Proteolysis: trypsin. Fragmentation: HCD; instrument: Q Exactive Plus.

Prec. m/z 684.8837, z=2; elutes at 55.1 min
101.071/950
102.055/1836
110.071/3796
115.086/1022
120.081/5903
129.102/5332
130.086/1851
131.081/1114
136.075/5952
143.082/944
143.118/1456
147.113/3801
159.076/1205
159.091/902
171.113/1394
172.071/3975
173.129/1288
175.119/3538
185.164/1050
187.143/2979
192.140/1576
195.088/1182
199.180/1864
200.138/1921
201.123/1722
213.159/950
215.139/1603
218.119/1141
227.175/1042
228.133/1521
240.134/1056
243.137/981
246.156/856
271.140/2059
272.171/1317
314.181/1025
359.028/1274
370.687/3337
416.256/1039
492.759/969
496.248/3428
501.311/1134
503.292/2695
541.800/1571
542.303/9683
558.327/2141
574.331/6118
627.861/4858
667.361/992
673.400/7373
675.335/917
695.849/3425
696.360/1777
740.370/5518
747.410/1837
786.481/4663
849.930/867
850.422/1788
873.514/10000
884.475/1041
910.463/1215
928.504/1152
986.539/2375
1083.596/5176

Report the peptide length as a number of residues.
The peptide is 13 residues long.

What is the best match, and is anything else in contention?
(-17.03)-QAAK(+114.04)SIVASGLAR
Posterior probability: 0.99
Alternatives: none found

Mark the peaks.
[(101.071, "imm Q"), (175.119, "y1"), (246.156, "y2"), (416.256, "y4"), (496.248, "b4"), (503.292, "y5"), (558.327, "y10 2+"), (574.331, "y6"), (673.400, "y7"), (696.360, "b6"), (786.481, "y8"), (873.514, "y9")]

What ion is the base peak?
The ion y9 accounts for m/z 873.514: the last 9 residues (SIVASGLAR), charge 1+.

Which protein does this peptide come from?
S-adenosylmethionine synthase 4 (METK4, Q9LUT2), residues 288 to 300.

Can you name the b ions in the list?
b4 and b6.

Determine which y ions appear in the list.
y1, y2, y4, y5, y6, y7, y8, y9 and y10.